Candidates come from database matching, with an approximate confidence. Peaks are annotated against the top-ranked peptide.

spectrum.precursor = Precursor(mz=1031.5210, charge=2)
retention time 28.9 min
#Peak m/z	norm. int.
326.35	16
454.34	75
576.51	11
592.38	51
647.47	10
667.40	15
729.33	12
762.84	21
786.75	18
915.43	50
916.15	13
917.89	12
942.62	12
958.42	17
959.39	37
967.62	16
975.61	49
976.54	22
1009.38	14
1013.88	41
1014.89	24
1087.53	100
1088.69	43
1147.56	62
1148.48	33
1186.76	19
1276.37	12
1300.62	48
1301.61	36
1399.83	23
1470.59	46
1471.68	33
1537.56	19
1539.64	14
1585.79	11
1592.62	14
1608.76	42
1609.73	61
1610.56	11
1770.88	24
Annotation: 454.34 [y4], 592.38 [b5], 667.40 [b13++], 729.33 [y7], 786.75 [y8], 915.43 [y9], 958.42 [b9-NH3], 967.62 [y19++], 975.61 [b9], 976.54 [b9 isotope], 1087.53 [y11], 1088.69 [y11 isotope], 1147.56 [b11], 1148.48 [b11 isotope], 1186.76 [y12], 1276.37 [b12], 1300.62 [y13], 1301.61 [y13 isotope], 1399.83 [y14], 1470.59 [y15], 1471.68 [y15 isotope], 1537.56 [b15], 1585.79 [y16], 1608.76 [b16], 1770.88 [y18]
Shortlist:
* KYGQDAVNVGDEGGFAPPIK, firm, 99%
Mods: none

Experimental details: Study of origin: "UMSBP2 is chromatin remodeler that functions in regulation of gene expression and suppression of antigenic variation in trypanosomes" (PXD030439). Sample origin: Trypanosoma brucei. Recorded for this sample: material: cell lysate; treatment: affinity pull-down with TbUMSBP2 bait; extract: high-salt eluate, SDS-PAGE gel band, tryptic digest. Proteins were cut into peptides with trypsin. Precursors were fragmented using CID; instrument: LTQ Orbitrap. Expect fragment mass errors of up to 0.5 m/z.